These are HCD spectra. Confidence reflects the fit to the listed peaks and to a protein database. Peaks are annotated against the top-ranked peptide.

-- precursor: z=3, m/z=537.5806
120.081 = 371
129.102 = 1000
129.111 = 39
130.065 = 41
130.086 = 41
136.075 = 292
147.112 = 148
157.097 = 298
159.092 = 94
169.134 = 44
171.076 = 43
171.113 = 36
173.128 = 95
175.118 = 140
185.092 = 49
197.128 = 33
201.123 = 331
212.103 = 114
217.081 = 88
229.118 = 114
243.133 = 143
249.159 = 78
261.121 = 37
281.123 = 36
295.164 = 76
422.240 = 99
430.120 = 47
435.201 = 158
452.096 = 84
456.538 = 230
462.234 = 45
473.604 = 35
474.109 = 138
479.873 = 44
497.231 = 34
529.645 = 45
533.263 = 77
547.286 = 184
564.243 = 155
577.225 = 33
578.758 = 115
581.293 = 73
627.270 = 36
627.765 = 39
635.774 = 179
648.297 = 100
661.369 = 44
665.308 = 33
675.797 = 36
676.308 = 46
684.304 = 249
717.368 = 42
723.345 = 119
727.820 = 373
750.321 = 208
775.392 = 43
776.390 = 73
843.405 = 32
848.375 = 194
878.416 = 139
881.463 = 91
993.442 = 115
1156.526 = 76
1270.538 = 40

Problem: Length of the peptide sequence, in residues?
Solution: 13 residues.

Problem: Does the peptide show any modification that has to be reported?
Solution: Nope.

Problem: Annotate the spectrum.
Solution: 175.118 = y1 +R; 435.201 = y3 +ME; 564.243 = y4 +E; 750.321 = y5 +W; 878.416 = y6 +K; 993.442 = y7 +D; 578.758 = y8 2+ +Y; 1270.538 = y9 +N; 635.774 = y9 2+; 684.304 = y10 2+ +P; 456.538 = y10 3+; 727.820 = y11 2+ +S; 157.097 = b2 +GV; 627.270 = y9-NH3 2+; 675.797 = y10-NH3 2+; 129.102 = a2; 185.092 = internal SP; 212.103 = internal PN; 129.111 = imm(R); 136.075 = imm(Y); 159.092 = imm(W)

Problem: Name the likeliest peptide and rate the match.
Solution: GVSPNYDKWEMER
P(correct): 99%
Alternative assignments: none close